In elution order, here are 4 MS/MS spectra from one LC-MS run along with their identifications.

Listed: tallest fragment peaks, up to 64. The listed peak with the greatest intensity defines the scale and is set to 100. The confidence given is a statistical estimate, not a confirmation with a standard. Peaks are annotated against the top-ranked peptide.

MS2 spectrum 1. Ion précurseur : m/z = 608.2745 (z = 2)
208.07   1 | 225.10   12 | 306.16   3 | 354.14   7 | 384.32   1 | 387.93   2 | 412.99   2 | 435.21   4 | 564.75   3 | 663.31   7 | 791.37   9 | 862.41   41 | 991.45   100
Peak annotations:
- y2 +MR, 306.16
- y3 +E, 435.21
- y5 +VQ[Deamidated], 663.31
- y6 +Q, 791.37
- y7 +A, 862.41
- y8 +E, 991.45
- y9^2 +H, 564.75
- b2 +SH, 225.10
- b3 +E, 354.14
Sequence: SHEAQVQ[Deamidated]EMR - 0.95
Matched intensity: 97%
From protein: Myosin-11 (MYH11, P35749)
Species: Homo sapiens
Measured neutral mass: 1214.534 Da

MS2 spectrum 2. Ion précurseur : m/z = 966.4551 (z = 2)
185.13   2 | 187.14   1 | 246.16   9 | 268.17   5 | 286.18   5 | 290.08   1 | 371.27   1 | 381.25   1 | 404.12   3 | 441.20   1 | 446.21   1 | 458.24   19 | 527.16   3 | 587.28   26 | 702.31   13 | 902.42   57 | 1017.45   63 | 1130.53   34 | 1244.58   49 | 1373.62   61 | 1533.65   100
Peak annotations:
- y2 +AR, 246.16
- y4 +PD, 458.24
- y5 +E, 587.28
- y6 +D, 702.31
- y8 +SL, 902.42
- y9 +D, 1017.45
- y10 +L, 1130.53
- y11 +N, 1244.58
- y12 +E, 1373.62
- y13 +C[Carbamidomethyl], 1533.65
- b2 +IA, 185.13
- b3 +T, 286.18
- b3-18, 268.17
- b4-18, 381.25
- int. C[Carbamidomethyl]E, 290.08
- int. C[Carbamidomethyl]EN, 404.12
- int. ATLC[Carbamidomethyl], 446.21
Sequence: IATLC[Carbamidomethyl]ENLDSLDEPDAR - 0.99
Matched intensity: 99%
From protein: AP-2 complex subunit beta (AP2B1, P63010)
Species: Homo sapiens
Measured neutral mass: 1930.896 Da

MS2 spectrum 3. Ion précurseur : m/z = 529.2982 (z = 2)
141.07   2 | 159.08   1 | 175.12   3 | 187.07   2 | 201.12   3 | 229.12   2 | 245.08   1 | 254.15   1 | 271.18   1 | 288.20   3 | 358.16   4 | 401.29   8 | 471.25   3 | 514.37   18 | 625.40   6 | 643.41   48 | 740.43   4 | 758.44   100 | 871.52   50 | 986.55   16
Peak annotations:
- y1 +R, 175.12
- y2 +I, 288.20
- y3 +L, 401.29
- y4 +L, 514.37
- y5 +E, 643.41
- y6 +D, 758.44
- y7 +L, 871.52
- y8 +D, 986.55
- b2 +AD, 187.07
- y2-17, 271.18
- y5-18, 625.40
- y6-18, 740.43
- a2, 159.08
- int. DL-28, 201.12
- int. DL, 229.12
- int. DE, 245.08
- int. LDE, 358.16
- int. LDEL, 471.25
Sequence: ADLDELLIR - 0.99
Matched intensity: 99%
From protein: Basement membrane-specific heparan sulfate proteoglycan core protein (HSPG2, P98160)
Species: Homo sapiens
Measured neutral mass: 1056.582 Da

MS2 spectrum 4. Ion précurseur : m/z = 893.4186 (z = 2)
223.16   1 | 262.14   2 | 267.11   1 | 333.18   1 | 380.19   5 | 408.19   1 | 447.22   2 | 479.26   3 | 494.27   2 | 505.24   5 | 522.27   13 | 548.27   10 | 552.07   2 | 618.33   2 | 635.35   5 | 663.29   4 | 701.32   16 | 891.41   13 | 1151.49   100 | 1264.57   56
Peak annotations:
- y2 +DK, 262.14
- y3 +A, 333.18
- y4 +N, 447.22
- y5 +T, 548.27
- y6 +D, 663.29
- y8 +DL, 891.41
- y10 +ME, 1151.49
- y11 +I, 1264.57
- y12^2 +H, 701.32
- b4, 522.27
- b5 +I, 635.35
- a4, 494.27
- int. EH, 267.11
- int. IEH, 380.19
Sequence: [Carbamyl]-VIEHIMEDLDTNADK - 0.85
Matched intensity: 94%
From protein: Protein S100-A9 (S100A9, P06702)
Species: Homo sapiens
Measured neutral mass: 1784.823 Da

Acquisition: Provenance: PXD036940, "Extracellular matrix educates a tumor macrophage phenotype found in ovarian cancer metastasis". The sample was sourced from Homo sapiens. The sample: clinical group: ovarian cancer metastasis; extract: ECM enrichment, urea solubilization, trypsin digest. The proteins underwent trypsin digestion. The mass spectrometer used for acquisition was Q Exactive.